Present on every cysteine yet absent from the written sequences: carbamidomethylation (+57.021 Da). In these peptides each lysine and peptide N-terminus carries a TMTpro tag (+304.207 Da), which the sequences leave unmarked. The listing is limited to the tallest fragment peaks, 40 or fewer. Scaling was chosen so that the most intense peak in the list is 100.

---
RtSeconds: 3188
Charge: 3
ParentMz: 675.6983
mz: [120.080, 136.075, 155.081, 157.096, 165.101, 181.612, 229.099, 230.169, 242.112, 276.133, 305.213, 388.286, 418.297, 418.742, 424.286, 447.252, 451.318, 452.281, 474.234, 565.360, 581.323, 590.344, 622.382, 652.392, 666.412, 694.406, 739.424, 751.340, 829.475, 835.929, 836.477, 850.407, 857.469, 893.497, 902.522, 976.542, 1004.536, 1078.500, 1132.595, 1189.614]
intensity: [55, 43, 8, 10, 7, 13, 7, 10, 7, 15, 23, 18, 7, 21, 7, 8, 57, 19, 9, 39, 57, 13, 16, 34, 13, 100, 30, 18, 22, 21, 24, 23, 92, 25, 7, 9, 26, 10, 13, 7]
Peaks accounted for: 694.406 [b3], 857.469 [b4], 451.318 [y1], 581.323 [b2], 120.080 [imm. F], 136.075 [imm. Y], 565.360 [y2], 652.392 [y3], 739.424 [y4], 1004.536 [b5], 893.497 [y6], 836.477 [y5], 305.213 [cleaved tag], 829.475 [a4], 418.742 [y5^2], 452.281 [b1], 276.133 [internal-FQ], 666.412 [a3], 1132.595 [b6], 976.542 [a5], 155.081 [internal-GP], 447.252 [y6^2], 242.112 [internal-GPS], 1189.614 [b7], 424.286 [a1]
Proposed peptide: FELYFQGPSSNK
Confidence: 99%
PTMs: only the fixed ones | Formula: C82[13C]14H143N17[15N]4O26 | Theoretical neutral mass: 2024.0864 Da | Error: -6.6 ppm | Bonds covered: 11 of 11 | Observed mass: 2024.073 Da

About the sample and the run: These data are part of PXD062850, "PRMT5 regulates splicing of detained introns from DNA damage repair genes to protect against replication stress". This sample is of Homo sapiens origin. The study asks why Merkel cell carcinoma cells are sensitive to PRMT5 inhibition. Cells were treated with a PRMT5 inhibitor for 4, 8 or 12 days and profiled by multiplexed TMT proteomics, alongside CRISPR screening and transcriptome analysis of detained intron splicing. Sample conditions: material: Merkel cell carcinoma cells. Digested with trypsin. Instrument and fragmentation method: Orbitrap Eclipse, HCD.